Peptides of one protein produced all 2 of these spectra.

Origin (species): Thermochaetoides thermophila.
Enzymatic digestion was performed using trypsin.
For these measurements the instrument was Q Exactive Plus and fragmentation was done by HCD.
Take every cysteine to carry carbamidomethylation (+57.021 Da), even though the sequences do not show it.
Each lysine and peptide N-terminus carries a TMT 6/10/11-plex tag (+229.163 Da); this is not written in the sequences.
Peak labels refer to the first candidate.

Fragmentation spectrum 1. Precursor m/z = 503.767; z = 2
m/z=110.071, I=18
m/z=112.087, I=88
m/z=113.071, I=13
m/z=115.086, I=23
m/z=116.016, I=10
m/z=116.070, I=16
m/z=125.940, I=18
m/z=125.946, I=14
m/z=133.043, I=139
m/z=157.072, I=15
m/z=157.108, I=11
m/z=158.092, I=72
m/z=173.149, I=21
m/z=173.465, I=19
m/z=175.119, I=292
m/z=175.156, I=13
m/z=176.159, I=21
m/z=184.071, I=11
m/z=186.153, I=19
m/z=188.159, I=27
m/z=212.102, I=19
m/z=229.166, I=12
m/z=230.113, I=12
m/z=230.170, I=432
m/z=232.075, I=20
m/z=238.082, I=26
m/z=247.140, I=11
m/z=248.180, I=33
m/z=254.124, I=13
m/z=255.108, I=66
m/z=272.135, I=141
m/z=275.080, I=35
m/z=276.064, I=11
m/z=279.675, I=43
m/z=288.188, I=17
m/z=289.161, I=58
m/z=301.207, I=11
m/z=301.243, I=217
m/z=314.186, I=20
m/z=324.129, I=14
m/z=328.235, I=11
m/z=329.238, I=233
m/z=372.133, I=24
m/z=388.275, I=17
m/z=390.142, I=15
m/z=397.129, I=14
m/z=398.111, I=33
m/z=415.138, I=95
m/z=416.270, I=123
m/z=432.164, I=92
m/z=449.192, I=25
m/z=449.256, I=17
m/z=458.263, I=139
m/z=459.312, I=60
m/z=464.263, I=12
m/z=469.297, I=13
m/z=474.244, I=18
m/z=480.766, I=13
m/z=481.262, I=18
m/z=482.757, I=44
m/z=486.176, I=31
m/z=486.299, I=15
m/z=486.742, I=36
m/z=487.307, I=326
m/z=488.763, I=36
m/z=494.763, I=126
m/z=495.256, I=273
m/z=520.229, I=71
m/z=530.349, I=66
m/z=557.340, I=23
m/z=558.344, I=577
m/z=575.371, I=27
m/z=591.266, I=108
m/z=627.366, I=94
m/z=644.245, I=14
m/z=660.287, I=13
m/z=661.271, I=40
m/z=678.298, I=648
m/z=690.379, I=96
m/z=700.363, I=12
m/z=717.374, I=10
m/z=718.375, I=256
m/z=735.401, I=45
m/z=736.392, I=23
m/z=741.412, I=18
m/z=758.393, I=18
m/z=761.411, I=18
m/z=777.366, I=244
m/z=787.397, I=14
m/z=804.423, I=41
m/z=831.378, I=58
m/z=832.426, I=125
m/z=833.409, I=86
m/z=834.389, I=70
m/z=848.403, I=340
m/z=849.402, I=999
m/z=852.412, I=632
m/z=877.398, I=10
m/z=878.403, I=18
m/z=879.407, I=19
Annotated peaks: y1 at 175.12 | y2 at 289.16 | y3 at 449.19 | y4 at 520.23 | y5 at 591.27 | y6 at 678.30 | b1 at 329.24 | b2 at 416.27 | b3 at 487.31 | b4 at 558.34 | b5 at 718.38 | y1-H2O at 157.11 | y1-NH3 at 158.09 | y2-NH3 at 272.14 | y3-NH3 at 432.16 | y6-H2O at 660.29 | y6-NH3 at 661.27 | b3-H2O at 469.30 | b5-H2O at 700.36 | a1 at 301.24 | a2 at 388.28 | a3 at 459.31 | a4 at 530.35 | a5 at 690.38 | precursor-H2O++ at 494.76 | precursor-NH3++ at 495.26 | int. SAA-H2O at 212.10 | int. SAA at 230.11 | int. AC at 232.08 | int. CN at 275.08 | int. SAAC at 390.14 | Imm-R-NH3 at 112.09 | Imm-C(cam) at 133.04 | tag ion at 230.17
Match: VSAACNR
Reliability: 99%
Next best: none close

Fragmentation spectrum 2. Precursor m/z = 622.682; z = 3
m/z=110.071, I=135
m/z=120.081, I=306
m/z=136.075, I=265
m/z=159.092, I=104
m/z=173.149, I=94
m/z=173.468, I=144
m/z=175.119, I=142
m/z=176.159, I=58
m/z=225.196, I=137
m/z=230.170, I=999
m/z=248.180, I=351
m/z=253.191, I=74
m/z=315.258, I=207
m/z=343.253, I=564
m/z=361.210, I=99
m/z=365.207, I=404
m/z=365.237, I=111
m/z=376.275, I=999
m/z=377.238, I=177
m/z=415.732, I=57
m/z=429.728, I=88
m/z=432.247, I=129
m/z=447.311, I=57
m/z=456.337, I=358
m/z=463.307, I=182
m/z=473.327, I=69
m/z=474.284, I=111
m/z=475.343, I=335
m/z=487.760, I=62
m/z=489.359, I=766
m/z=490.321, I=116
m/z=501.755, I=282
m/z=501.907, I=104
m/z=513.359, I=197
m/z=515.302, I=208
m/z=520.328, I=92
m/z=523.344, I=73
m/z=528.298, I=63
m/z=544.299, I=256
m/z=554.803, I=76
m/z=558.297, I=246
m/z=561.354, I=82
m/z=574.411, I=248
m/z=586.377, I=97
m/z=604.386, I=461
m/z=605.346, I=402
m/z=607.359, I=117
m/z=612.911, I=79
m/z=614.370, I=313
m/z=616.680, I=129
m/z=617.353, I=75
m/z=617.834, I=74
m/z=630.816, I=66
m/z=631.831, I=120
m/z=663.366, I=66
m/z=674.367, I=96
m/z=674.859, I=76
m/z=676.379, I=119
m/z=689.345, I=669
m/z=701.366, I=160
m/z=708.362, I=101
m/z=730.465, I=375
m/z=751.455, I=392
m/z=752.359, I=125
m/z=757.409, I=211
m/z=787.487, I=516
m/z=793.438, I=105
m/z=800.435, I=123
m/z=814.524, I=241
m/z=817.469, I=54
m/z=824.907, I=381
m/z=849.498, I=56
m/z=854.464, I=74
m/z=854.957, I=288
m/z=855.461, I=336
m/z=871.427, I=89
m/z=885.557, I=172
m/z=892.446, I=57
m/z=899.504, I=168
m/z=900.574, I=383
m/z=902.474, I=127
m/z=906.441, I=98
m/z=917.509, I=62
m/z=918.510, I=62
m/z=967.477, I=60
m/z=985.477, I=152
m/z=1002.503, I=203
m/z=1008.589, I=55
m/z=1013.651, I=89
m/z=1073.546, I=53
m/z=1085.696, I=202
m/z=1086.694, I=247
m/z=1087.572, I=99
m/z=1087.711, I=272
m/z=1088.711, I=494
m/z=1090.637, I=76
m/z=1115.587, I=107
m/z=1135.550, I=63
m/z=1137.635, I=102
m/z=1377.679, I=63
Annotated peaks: y1 at 376.28 | y2 at 489.36 | y3 at 604.39 | y4 at 751.46 | y7 at 1008.59 | y8 at 1137.64 | b4++ at 365.21 | b5++ at 429.73 | b7 at 1002.50 | b7++ at 501.76 | b8 at 1115.59 | b8++ at 558.30 | b9++ at 631.83 | b10 at 1377.68 | b10++ at 689.35 | y3-H2O at 586.38 | y9-H2O++ at 617.83 | b7-NH3 at 985.48 | precursor-H2O+++ at 616.68 | Imm-F at 120.08 | tag ion at 230.17
Match: VREDESGIFDIK
Reliability: 99%
Next best: none close
Looks chimeric with: LLGPGLSK (2+), giving b2 at 456.34 | y2 at 463.31 | b3 at 513.36 | y5 at 730.47 | y6 at 787.49 | y7 at 900.57

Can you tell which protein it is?
Aspartate-semialdehyde dehydrogenase (CTHT_0014710, G0S1T1, Chaetomium thermophilum).

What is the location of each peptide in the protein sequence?
VSAACNR (238-244), VREDESGIFDIK (322-333).

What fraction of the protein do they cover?
Coverage by residue: 19 of 362 (5%).